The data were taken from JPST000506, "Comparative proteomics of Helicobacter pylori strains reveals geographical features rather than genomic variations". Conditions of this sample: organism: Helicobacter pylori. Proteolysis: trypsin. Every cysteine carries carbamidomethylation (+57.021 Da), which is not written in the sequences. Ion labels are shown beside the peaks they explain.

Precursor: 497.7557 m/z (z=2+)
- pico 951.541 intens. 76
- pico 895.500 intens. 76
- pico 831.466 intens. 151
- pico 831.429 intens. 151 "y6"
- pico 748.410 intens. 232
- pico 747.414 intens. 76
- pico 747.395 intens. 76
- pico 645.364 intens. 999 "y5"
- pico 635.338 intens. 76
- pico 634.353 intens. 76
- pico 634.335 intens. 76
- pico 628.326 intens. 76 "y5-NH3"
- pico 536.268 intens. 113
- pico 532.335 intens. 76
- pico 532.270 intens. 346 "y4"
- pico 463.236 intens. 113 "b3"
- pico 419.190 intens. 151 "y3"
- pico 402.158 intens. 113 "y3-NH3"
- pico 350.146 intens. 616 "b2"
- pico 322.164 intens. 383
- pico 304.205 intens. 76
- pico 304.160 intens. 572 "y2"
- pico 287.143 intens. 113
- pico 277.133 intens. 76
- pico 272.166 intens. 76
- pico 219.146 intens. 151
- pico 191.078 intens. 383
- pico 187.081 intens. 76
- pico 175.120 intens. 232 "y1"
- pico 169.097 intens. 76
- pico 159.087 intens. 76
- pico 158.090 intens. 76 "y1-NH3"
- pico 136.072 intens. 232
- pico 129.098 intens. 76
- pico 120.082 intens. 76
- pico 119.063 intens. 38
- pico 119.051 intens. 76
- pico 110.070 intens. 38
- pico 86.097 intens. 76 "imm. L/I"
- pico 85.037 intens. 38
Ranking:
1) YWILDER (firm)
PTMs: none; Monoisotopic mass: 993.4920 Da; Share of listed intensity explained: 53%; Measured neutral mass: 993.497 Da